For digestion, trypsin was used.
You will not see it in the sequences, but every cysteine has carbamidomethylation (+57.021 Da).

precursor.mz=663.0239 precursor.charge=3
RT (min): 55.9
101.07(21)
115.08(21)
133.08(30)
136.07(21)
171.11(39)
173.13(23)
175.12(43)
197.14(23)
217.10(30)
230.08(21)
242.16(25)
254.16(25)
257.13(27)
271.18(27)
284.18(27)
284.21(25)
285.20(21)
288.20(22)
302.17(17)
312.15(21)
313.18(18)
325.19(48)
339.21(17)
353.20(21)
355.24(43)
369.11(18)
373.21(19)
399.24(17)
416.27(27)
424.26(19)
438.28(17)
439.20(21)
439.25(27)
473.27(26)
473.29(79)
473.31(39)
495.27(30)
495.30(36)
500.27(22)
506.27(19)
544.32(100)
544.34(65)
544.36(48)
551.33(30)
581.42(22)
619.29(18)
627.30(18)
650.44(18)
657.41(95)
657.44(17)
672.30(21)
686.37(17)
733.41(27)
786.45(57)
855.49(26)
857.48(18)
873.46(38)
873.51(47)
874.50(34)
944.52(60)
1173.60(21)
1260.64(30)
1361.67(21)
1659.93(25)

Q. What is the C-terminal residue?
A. That is arginine (R).

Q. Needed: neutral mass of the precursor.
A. Neutral mass: 1986.050 Da; formula: (m/z − 1.00728) × 3.

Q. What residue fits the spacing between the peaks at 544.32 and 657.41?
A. Peak-to-peak difference 113.09; matches leucine or isoleucine (L/I), residue mass 113.08.

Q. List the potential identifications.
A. AVIAASITSNDASELAGQIR, 0.98

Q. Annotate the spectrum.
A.
mz,ion
175.12,y1+
288.20,y2+
473.29,y4+
544.32,y5+
657.41,y6+
786.45,y7+
944.52,y9+
1173.60,y11+
1361.67,y13+
171.11,b2+
355.24,b4+
271.18,y2-NH3+
399.24,y3-NH3+
257.13,internal-AGQ
302.17,internal-SIT
101.07,imm Q

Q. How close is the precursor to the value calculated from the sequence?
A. The calculated m/z equals 663.0200; accordingly, the error equals +5.9 ppm.